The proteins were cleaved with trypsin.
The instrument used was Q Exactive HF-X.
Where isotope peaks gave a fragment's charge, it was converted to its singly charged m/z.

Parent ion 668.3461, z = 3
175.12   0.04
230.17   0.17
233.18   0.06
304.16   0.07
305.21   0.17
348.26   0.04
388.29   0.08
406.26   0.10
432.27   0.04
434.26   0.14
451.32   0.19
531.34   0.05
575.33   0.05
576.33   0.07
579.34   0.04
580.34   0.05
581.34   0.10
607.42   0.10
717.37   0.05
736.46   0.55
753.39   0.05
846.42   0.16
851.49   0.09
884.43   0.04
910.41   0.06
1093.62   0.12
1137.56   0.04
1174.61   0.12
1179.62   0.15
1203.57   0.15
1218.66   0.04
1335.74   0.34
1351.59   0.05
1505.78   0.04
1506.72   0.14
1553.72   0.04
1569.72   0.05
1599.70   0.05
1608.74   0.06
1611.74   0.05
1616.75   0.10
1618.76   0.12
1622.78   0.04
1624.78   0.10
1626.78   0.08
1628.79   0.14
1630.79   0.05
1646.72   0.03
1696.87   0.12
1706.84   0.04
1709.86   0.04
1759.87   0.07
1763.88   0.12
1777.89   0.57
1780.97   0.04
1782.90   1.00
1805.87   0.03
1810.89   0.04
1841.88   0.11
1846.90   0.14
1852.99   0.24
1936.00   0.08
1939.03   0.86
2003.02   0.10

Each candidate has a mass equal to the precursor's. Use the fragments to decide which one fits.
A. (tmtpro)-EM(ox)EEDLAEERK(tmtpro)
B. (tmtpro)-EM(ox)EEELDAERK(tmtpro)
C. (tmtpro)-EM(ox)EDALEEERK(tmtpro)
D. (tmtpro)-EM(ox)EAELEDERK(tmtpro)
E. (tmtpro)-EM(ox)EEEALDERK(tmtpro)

Candidate D, (tmtpro)-EM(ox)EAELEDERK(tmtpro). For the b and y ions, the match counts are 4 for A, 4 for B, 4 for C, 7 for D and 5 for E.

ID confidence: confident, 99%
Ions assigned:
m/z 305.21: cleaved tag
m/z 406.26: a1
m/z 434.26: b1
m/z 451.32: y1
m/z 607.42: y2
m/z 717.37: b4-CH4SO
m/z 736.46: y3
m/z 846.42: b5-CH4SO
m/z 851.49: y4
m/z 910.41: b5
m/z 1093.62: y6
m/z 1203.57: b8-CH4SO
m/z 1505.78: y10-CH4SO
m/z 2003.02: p